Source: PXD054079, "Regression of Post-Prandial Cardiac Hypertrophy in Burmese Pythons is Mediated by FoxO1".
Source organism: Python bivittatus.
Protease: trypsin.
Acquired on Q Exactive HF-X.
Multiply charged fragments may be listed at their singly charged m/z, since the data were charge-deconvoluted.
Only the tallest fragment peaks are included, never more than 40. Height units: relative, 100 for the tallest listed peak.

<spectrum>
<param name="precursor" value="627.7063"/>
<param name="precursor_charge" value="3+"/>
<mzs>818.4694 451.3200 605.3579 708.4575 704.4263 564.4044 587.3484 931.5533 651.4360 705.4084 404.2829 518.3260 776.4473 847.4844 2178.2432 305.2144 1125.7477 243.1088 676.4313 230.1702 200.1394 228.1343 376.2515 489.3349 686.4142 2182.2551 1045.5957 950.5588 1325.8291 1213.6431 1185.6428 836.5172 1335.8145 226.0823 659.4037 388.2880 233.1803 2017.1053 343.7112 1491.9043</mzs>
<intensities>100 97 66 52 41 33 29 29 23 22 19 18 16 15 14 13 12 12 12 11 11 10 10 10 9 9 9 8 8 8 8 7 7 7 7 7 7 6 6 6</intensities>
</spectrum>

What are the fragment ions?
451.3200 [y1 +K(+304.21)], 564.4044 [y2 +I], 651.4360 [y3 +S], 708.4575 [y4 +G], 836.5172 [y5 +Q], 950.5588 [y6 +N], 404.2829 [b1 +(+304.21)-V], 518.3260 [b2 +N], 605.3579 [b3 +S], 704.4263 [b4 +V], 818.4694 [b5 +N], 931.5533 [b6 +I], 1045.5957 [b7 +N], 587.3484 [b3-H2O], 686.4142 [b4-H2O], 1213.6431 [b9-NH3], 676.4313 [a4], 200.1394 [int. NI-CO], 228.1343 [int. NI], 243.1088 [int. NQ], 305.2144 [tag ion]

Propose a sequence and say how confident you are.
(+304.21)-VNSVNINQGSIK(+304.21) [99%]

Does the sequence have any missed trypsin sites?
No missed sites.